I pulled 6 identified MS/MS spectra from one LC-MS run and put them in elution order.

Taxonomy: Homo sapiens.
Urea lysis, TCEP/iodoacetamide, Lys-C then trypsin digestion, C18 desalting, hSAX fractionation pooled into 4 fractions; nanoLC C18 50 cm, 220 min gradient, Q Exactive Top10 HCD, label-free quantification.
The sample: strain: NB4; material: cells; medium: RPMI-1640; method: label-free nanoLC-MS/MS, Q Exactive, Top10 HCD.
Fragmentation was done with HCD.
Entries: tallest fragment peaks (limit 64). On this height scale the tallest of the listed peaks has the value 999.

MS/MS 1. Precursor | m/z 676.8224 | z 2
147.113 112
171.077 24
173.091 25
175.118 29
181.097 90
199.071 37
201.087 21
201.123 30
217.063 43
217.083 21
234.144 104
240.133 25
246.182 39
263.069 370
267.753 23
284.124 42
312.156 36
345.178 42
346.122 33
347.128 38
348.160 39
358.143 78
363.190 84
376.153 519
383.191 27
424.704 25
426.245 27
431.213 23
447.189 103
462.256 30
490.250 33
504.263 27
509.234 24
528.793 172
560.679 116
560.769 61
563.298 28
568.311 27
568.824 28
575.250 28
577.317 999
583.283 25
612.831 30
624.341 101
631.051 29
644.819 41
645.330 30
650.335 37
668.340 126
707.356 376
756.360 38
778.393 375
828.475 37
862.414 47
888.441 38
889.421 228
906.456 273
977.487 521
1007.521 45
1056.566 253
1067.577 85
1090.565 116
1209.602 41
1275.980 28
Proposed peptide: M[Oxidation]DLAQAGSTVESK
Probability: 0.99
Competing matches: none found
Labelled peaks: y10 977.487, b3 376.153, y7 707.356, y8 778.393, b2 263.069, y9 906.456, y9-NH3 889.421, y11 1090.565, y1 147.113, y2 234.144, b4 447.189, y3 363.190, b3-H2O 358.143, y3-H2O 345.178, precursor-CH4SO++ 644.819, a3 348.160, y9-H2O 888.441, y6 650.335, b2-CH4SO 199.071, b3-CH4SO 312.156, y4 462.256, int. TV 201.123, y5 563.298, b5 575.250, b4-CH4SO 383.191, int. ES 217.083

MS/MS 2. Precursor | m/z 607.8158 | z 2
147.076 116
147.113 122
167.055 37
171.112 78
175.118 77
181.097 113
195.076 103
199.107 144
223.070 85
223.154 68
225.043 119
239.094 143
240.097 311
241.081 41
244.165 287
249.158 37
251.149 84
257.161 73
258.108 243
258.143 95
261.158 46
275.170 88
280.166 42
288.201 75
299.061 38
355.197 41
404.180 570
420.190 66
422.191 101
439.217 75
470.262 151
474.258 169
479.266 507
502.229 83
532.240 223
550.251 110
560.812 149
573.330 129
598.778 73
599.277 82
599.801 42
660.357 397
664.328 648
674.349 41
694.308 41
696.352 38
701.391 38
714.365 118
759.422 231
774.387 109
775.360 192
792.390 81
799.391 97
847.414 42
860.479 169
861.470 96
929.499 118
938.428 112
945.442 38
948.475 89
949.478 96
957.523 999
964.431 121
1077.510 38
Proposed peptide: EQPTVSVTEPK
Probability: 0.99
Competing matches: none found
Labelled peaks: y9 957.523, y9++ 479.266, y6 660.357, b2-H2O 240.097, y2 244.165, b2 258.108, y7 759.422, y4 474.258, y8 860.479, y9-H2O++ 470.262, int. PT 199.107, y5 573.330, y1 147.113, int. PT-H2O 181.097, int. PT-CO 171.112, y3-H2O 355.197, b2-NH3 241.081

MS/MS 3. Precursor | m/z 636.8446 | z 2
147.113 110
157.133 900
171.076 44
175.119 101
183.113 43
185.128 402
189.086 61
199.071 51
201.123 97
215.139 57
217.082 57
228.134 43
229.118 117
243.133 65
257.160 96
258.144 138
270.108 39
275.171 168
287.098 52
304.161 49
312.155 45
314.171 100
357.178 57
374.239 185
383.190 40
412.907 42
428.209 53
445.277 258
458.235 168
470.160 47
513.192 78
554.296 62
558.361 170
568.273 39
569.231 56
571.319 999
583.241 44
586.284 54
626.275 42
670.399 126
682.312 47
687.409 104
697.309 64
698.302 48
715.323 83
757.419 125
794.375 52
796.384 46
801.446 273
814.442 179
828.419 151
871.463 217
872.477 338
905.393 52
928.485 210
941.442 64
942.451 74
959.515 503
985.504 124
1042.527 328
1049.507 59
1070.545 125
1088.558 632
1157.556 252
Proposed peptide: AIESANELAVQK
Probability: 0.99
Competing matches: none found
Labelled peaks: a2 157.133, y10 1088.558, y9 959.515, b2 185.128, y8 872.477, y7 801.446, y4 445.277, y3 374.239, y5 558.361, y2 275.171, y2-NH3 258.144, y10-H2O 1070.545, y1 147.113, y6 687.409, b3 314.171, y2-H2O 257.160, b7 715.323, int. IE 243.133, b7-H2O 697.309, int. ES-CO 189.086, int. ES 217.082, int. IE-CO 215.139, int. NEL 357.178, b6 586.284, int. ES-H2O 199.071, b7-NH3 698.302, int. VQ 228.134, b4-H2O 383.190, b6-H2O 568.273

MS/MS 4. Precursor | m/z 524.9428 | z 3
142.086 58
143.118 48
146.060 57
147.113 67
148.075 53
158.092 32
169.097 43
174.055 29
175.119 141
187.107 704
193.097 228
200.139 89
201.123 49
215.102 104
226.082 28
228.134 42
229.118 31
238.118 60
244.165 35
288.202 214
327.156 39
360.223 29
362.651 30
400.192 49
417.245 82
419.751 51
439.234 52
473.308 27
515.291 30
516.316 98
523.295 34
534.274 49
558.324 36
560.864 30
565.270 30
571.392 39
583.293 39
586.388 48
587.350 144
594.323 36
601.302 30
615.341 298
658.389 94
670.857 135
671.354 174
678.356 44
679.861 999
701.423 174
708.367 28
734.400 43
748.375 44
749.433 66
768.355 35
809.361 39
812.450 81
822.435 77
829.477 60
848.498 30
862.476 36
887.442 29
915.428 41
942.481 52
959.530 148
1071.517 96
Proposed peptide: DVENRPGFAAVELR
Probability: 0.99
Competing matches: none found
Labelled peaks: y12++ 679.861, a2 187.107, y11++ 615.341, y2 288.202, y12-NH3++ 671.354, y9 959.530, y5 587.350, y1 175.119, y12-H2O++ 670.857, b2 215.102, y4 516.316, y6 658.389, y3 417.245, int. ENR 400.192, int. VE-CO 201.123, b8 915.428, y8 862.476, y10++ 558.324, b7 768.355, y1-NH3 158.092, int. VE 229.118

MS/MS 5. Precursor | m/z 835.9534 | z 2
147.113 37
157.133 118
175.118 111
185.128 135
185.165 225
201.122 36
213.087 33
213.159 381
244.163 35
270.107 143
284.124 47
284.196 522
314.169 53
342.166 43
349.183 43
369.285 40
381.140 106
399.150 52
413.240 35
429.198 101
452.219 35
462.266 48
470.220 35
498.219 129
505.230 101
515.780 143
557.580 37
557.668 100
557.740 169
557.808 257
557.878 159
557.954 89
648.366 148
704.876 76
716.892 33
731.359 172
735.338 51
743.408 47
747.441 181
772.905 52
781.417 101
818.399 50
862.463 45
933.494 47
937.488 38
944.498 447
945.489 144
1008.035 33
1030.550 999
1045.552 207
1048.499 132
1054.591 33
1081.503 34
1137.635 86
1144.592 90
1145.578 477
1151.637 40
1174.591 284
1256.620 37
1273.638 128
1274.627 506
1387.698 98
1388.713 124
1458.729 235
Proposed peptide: IVAIEN[Deamidated]PADVSVISSR
Probability: 0.99
Competing matches: none found
Labelled peaks: y10 1030.550, b3 284.196, y12 1274.627, y11 1145.578, b2 213.159, y14 1458.729, a2 185.165, y7 747.441, y6 648.366, y10++ 515.780, int. AI 185.128, y13 iso1 1388.713, int. AI-CO 157.133, y1 175.118, int. AIEN[Deamidated] 429.198, y13 1387.698, int. AIE 314.169, int. N[Deamidated]PAD 399.150, y4 462.266, int. N[Deamidated]PA 284.124, y9 933.494, y8 862.463, y3 349.183, y12-H2O 1256.620, int. IS 201.122, int. VAIE 413.240, int. PADVS 470.220, int. N[Deamidated]P 213.087

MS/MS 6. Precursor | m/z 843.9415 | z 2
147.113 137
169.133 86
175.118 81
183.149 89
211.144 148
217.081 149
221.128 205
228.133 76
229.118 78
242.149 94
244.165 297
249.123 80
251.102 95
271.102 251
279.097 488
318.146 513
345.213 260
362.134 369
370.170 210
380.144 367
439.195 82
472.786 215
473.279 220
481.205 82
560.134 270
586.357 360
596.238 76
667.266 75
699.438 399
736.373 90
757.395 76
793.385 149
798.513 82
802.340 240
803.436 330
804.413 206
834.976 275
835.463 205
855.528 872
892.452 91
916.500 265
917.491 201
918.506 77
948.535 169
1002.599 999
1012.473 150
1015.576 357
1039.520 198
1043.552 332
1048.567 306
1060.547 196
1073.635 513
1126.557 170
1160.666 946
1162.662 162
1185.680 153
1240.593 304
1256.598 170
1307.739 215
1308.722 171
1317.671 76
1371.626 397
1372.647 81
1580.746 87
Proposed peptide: YDTFSAFGVILQTPK
Probability: 0.99
Competing matches: none found
Labelled peaks: y9 1002.599, y11 1160.666, y8 855.528, y10 1073.635, b2 279.097, y6 699.438, b3-H2O 362.134, b3 380.144, y5 586.357, y2 244.165, y3 345.213, y12 1307.739, int. TF-CO 221.128, int. DT 217.081, y1 147.113, a2 251.102, int. LQ 242.149, y7 798.513, int. TF 249.123, b5-H2O 596.238, b6-H2O 667.266